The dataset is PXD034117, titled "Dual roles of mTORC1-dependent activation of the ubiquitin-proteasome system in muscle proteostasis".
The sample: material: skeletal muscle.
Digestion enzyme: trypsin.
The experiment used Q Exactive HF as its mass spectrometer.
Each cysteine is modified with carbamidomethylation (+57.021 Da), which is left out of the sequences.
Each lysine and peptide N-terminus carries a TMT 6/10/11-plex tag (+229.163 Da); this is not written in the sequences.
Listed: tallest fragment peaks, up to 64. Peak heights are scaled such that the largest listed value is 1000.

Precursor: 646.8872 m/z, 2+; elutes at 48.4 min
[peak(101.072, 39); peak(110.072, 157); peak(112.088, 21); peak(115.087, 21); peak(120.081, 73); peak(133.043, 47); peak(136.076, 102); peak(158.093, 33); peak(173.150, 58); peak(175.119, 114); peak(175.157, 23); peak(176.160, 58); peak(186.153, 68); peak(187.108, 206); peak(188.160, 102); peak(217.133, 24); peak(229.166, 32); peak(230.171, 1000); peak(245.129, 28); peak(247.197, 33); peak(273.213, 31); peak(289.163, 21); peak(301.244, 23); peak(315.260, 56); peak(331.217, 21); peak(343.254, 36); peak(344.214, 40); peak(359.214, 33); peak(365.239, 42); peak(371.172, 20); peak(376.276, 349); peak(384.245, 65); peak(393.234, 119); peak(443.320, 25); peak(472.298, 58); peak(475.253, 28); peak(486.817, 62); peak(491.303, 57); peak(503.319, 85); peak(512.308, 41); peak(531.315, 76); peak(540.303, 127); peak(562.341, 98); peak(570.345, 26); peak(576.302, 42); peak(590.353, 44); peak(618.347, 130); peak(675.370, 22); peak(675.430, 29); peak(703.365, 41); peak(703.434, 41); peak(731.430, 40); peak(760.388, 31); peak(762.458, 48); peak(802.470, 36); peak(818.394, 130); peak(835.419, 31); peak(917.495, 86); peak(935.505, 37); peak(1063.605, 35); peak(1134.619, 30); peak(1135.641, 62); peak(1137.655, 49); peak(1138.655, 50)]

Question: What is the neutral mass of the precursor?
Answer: With 1.00728 as the proton mass, (m/z − 1.00728) × 2 = 1291.760 Da.

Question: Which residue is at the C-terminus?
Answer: Lysine (K)

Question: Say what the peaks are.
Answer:
376.276 y1 +K
491.303 y2 +D
562.341 y3 +A
675.430 y4 +I
762.458 y5 +S
384.245 b2 +PG
531.315 b3 +F
618.347 b4 +S
731.430 b5 +I
802.470 b6 +A
917.495 b7 +D
503.319 a3
590.353 a4
703.434 a5
120.081 immonium F
230.171 intact tag

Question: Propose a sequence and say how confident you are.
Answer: PGFSIADK
Conf.: firm, 99%
Also possible: none close

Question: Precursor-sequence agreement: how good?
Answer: The error is +4.4 ppm relative to the theoretical m/z of 646.8844.